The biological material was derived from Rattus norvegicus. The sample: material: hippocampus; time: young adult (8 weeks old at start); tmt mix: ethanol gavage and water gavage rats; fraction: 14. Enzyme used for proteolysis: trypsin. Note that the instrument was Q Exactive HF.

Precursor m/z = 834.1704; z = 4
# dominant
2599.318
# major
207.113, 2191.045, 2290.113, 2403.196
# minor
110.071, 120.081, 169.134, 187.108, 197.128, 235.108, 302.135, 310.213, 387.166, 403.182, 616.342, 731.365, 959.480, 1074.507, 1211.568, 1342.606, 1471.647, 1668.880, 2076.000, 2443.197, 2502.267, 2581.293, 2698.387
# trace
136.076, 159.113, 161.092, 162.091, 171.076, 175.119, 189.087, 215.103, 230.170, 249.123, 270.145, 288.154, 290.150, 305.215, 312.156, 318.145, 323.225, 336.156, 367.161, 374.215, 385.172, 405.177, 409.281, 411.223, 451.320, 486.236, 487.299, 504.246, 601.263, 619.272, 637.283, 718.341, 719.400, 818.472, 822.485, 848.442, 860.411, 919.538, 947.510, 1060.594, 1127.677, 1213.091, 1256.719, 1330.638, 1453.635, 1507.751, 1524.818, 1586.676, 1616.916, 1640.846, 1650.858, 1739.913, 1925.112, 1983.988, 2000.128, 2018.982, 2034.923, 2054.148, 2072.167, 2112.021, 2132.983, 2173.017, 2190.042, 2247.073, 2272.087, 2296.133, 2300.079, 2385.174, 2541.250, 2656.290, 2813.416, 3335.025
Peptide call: SFTSVDVPVIVNGK(+304.21)DEMHDVEDELAQR
How sure: 99%
Competing matches: none close
Calculated mass: 3332.6519 Da
Explained intensity: 40%
Bond coverage: 18 of 26
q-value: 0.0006
Neutral mass: 3332.652 Da
Residues whose order the peaks leave open: S1-F2, S4-D6, V7-V11, A25-Q26
Peak assignments:
m/z 110.071: imm. H
m/z 120.081: imm. F
m/z 175.119: y1
m/z 207.113: a2
m/z 235.108: b2
m/z 270.145: internal-TSV-18
m/z 288.154: internal-TSV
m/z 302.135: internal-SVD
m/z 305.215: tag ion
m/z 310.213: internal-PVI
m/z 312.156: internal-DVP
m/z 318.145: b3-18
m/z 336.156: b3
m/z 374.215: y3
m/z 403.182: internal-TSVD
m/z 405.177: b4-18
m/z 409.281: internal-VPVI
m/z 411.223: internal-VDVP
m/z 487.299: y4
m/z 504.246: b5-18
m/z 616.342: y5
m/z 619.272: b6-18
m/z 637.283: b6
m/z 718.341: b7-18
m/z 719.400: internal-NGK(+304.21)D
m/z 731.365: y6
m/z 860.411: y7
m/z 959.480: y8
m/z 1074.507: y9
m/z 1211.568: y10
m/z 1342.606: y11
m/z 1453.635: y12-18
m/z 1471.647: y12
m/z 1586.676: y13
m/z 2018.982: y14
m/z 2076.000: y15
m/z 2173.017: y16-17
m/z 2190.042: y16
m/z 2272.087: y17-17
m/z 2385.174: y18-17
m/z 2581.293: y20-17